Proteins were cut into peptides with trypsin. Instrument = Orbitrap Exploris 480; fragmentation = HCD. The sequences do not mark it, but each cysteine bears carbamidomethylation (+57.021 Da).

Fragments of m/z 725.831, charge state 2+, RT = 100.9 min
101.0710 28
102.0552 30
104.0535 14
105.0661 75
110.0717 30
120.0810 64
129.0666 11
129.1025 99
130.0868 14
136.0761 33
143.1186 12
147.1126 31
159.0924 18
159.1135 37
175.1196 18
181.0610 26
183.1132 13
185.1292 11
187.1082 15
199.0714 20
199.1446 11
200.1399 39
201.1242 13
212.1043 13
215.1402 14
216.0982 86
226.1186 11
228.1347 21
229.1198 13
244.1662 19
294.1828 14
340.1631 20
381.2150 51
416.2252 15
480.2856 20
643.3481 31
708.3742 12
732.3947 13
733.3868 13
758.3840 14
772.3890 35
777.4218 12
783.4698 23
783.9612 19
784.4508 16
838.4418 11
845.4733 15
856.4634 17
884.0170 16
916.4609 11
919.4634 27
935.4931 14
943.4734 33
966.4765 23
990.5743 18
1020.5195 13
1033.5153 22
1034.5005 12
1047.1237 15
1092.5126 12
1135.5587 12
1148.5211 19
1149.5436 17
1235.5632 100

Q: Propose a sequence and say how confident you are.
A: SQSDNFEYVSFK - 99%

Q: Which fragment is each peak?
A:
Imm-Q 101.0710
Imm-E 102.0552
Imm-F 120.0810
y1-H2O 129.1025
y1-NH3 130.0868
Imm-Y 136.0761
y1 147.1126
b2-NH3 199.0714
b2 216.0982
y2 294.1828
y3 381.2150
y4 480.2856
y5 643.3481
y6 772.3890
y7 919.4634
y8 1033.5153
y9 1148.5211
y10 1235.5632

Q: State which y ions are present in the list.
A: y1, y2, y3, y4, y5, y6, y7, y8, y9 and y10.